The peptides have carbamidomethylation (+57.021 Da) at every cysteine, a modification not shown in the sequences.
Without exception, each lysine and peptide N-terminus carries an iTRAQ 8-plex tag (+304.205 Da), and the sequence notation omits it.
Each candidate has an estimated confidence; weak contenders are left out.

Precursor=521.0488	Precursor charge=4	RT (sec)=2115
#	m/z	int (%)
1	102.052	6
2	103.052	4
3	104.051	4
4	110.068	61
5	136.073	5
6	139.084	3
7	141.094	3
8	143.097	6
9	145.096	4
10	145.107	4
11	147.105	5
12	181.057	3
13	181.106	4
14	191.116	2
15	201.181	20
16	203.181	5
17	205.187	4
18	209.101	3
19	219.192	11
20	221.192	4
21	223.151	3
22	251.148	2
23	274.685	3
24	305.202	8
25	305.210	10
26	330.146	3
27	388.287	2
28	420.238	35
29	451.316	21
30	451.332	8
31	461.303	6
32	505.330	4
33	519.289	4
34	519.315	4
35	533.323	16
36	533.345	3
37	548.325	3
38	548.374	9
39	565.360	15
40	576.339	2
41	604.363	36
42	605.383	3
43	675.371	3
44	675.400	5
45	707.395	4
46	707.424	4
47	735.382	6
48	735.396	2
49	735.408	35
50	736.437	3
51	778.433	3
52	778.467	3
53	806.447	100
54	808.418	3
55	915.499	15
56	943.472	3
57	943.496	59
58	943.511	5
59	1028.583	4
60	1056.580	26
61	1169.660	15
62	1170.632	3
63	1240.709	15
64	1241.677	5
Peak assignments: 451.32 is y1 | 565.36 is y2 | 420.24 is b1 | 533.32 is b2 | 604.36 is b3 | 735.40 is b4 | 806.45 is b5 | 943.50 is b6 | 1056.58 is b7 | 1169.66 is b8 | 1240.71 is b9 | 548.33 is y2-NH3 | 576.34 is b8-H2O^2 | 505.33 is a2 | 915.50 is a6 | 1028.58 is a7 | 251.15 is int(HI) | 104.05 is imm M | 110.07 is imm H | 305.21 is tag ion
Suggested sequence: DIAMAHILAFENK 99%
Modified residues: only the fixed ones | Chemical formula: C80[13C]14H153N23[15N]2O25S | Calculated monoisotopic mass: 2080.1601 Da | Share of listed intensity explained: 66% | Bond coverage: 11 of 12 | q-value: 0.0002 | Observed mass: 2080.166 Da

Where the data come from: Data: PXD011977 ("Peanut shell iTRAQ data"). Source species: Arachis hypogaea. Sample details: run type: fraction series; material: shell; extract: high-pH reversed-phase peptide fraction; itraq channels: mixed treatment conditions. The protease used was trypsin. Tandem mass spectra were obtained on TripleTOF 5600.